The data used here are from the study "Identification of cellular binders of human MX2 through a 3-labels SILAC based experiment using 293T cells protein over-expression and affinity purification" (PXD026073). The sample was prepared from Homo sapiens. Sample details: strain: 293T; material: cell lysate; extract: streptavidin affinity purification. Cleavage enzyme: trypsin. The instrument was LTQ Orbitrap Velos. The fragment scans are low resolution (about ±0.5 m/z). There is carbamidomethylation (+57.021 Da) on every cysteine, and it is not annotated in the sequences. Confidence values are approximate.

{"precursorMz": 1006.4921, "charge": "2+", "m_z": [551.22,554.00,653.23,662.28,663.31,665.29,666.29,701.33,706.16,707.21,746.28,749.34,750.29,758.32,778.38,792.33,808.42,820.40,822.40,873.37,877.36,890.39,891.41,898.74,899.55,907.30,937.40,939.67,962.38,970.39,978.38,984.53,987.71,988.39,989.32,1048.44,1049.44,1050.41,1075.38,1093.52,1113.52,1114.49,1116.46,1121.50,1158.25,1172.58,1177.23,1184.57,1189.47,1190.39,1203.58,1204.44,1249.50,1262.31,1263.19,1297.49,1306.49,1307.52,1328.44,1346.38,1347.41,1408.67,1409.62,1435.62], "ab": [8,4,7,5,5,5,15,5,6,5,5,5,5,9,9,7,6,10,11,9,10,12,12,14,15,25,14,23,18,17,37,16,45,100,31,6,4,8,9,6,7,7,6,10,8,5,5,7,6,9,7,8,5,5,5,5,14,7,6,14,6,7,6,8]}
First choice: GWFDAEGQALDGVSISDLK(+4)
Est. probability: 90%
Molecular formula: C89H130[2H]4N22O31; Monoisotopic mass: 2010.9836 Da; Share of listed intensity explained: 28%; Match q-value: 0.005; Protein: Replication protein A 70 kDa DNA-binding subunit (RPA1, P27694); Position in protein: 413-431; Observed mass: 2010.970 Da; Residues whose order the peaks leave open: W2-A5, G12-V13, S14-K19
Peak annotations:
mz,ion
978.38,y18++
962.38,b9
666.29,y6
937.40,y9
1306.49,y13
1346.38,b13
822.40,y8
1121.50,y11
873.37,b8-H2O
1190.39,b11
1075.38,b10
1050.41,y10
1435.62,y14
1307.52,y13 isotope
1328.44,b13-H2O
706.16,b6
1347.41,b13 isotope
1249.50,y12